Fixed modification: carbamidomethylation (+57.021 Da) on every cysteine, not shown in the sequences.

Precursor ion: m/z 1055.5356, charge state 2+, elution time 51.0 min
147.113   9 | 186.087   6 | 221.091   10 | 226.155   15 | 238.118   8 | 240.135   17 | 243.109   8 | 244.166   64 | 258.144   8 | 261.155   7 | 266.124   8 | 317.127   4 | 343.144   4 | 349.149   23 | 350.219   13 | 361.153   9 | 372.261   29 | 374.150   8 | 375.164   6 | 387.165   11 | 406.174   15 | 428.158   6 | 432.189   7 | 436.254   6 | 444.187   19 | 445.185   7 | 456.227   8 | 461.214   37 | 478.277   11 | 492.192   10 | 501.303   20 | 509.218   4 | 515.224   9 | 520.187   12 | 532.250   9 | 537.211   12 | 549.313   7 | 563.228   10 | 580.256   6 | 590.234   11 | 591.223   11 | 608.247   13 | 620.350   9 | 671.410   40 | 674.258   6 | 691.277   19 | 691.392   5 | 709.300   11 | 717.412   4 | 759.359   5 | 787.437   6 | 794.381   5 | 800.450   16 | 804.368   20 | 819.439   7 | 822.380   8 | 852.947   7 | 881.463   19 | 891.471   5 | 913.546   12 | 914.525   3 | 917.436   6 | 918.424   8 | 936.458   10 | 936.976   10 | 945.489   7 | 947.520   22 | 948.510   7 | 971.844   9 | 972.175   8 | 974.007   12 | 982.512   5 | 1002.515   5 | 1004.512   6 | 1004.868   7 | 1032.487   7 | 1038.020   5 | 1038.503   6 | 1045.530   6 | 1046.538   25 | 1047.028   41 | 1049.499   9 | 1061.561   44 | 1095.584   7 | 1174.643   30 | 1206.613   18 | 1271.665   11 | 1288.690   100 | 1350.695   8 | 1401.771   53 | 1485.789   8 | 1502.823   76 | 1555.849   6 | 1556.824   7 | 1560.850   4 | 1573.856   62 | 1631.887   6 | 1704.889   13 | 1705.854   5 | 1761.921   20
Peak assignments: 147.113 -> y1, 244.166 -> y2, 372.261 -> y3, 501.303 -> y4, 671.410 -> y6, 800.450 -> y7, 947.520 -> y8, 1061.561 -> y9, 1174.643 -> y10, 1288.690 -> y11, 1401.771 -> y12, 1502.823 -> y13, 1573.856 -> y14, 787.437 -> y14++, 1704.889 -> y15, 852.947 -> y15++, 1761.921 -> y16, 881.463 -> y16++, 945.489 -> y17++, 974.007 -> y18++, 221.091 -> b2, 349.149 -> b3, 406.174 -> b4, 537.211 -> b5, 608.247 -> b6, 709.300 -> b7, 822.380 -> b8, 1049.499 -> b10, 226.155 -> y2-H2O, 1271.665 -> y11-NH3, 1485.789 -> y13-NH3, 1555.849 -> y14-H2O, 1556.824 -> y14-NH3, 936.976 -> y17-NH3++, 520.187 -> b5-NH3, 590.234 -> b6-H2O, 591.223 -> b6-NH3, 691.277 -> b7-H2O, 804.368 -> b8-H2O, 918.424 -> b9-H2O, 1032.487 -> b10-NH3, 509.218 -> a5, 580.256 -> a6, 794.381 -> a8, 1046.538 -> precursor-H2O++, 1047.028 -> precursor-NH3++, 186.087 -> int. GQ, 240.135 -> int. EK-H2O, 243.109 -> int. GQG, 258.144 -> int. EK, 317.127 -> int. QGM, 361.153 -> int. GMAT, 374.150 -> int. GQGM
Call: YGQGMATINLNFEGIEKPK
Match probability: 0.99
Modified residues: none | Precursor mass error: +0.1 ppm | Bonds covered: 17 of 18 | Protein match: non-specific serine/threonine protein kinase (PSYICH_LOCUS4557, A0A9P0CR31) | Protein positions: 310-328 | Species: Psylliodes chrysocephalus | Observed mass: 2109.057 Da

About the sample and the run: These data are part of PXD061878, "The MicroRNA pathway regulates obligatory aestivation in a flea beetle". Taxonomy: Psylliodes chrysocephalus. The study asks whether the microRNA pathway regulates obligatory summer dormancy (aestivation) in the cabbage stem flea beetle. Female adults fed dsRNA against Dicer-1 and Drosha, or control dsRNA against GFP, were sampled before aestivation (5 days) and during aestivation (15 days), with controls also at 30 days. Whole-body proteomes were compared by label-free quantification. Sample details: material: whole body, adult females (pool of 4). The sample was digested using trypsin. Fragment spectra were generated by HCD and measured on Q Exactive.